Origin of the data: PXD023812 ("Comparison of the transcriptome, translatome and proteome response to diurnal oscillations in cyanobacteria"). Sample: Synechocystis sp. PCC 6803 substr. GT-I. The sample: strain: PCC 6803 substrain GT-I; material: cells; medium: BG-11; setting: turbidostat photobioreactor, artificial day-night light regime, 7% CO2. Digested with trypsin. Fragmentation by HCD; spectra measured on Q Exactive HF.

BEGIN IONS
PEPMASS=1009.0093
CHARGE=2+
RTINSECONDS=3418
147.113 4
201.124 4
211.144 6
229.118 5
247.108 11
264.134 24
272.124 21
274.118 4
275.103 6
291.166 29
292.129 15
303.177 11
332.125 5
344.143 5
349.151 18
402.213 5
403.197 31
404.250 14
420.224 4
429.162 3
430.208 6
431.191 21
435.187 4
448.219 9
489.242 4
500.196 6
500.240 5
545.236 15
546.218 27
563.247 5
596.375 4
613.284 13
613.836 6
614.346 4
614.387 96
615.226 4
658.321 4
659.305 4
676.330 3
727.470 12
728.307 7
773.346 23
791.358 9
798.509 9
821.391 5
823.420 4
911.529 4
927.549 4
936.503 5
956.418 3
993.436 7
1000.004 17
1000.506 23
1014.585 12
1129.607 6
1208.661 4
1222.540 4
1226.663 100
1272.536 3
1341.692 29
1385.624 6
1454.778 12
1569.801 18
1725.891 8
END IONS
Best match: QYGVDLDPDSEALPLIGSK
Posterior probability: 99%
Competing matches: none found
PTMs: none | Intensity explained: 86% | Backbone bonds with an ion: 15 of 18 | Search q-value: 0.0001 | Protein: Aspartate aminotransferase (aspC, Q55679) | Protein's organism: Synechocystis sp. | Order not fixed by the main ion series: Q1-Y2, P14-L15, G17-S18
Matched peaks:
m/z 147.113: y1
m/z 201.124: internal-DL-CO
m/z 211.144: internal-LP
m/z 229.118: internal-DL
m/z 264.134: a2
m/z 272.124: internal-GVD
m/z 274.118: b2-H2O
m/z 275.103: b2-NH3
m/z 291.166: y3
m/z 292.129: b2
m/z 332.125: b3-NH3
m/z 344.143: internal-DLD
m/z 349.151: b3
m/z 404.250: y4
m/z 420.224: a4
m/z 429.162: internal-PDSE
m/z 430.208: b4-H2O
m/z 431.191: b4-NH3
m/z 435.187: internal-YGVD
m/z 448.219: b4
m/z 500.196: internal-PDSEA
m/z 545.236: b5-H2O
m/z 546.218: b5-NH3
m/z 563.247: b5
m/z 596.375: y6-H2O
m/z 613.284: internal-PDSEAL
m/z 613.836: y12++
m/z 614.387: y6
m/z 658.321: b6-H2O
m/z 659.305: b6-NH3
m/z 676.330: b6
m/z 727.470: y7
m/z 773.346: b7-H2O
m/z 791.358: b7
m/z 798.509: y8
m/z 927.549: y9
m/z 1000.004: parent-H2O++
m/z 1000.506: parent-NH3++
m/z 1014.585: y10
m/z 1129.607: y11
m/z 1208.661: y12-H2O
m/z 1226.663: y12
m/z 1272.536: b12-H2O
m/z 1341.692: y13
m/z 1385.624: b13-H2O
m/z 1454.778: y14
m/z 1569.801: y15
m/z 1725.891: y17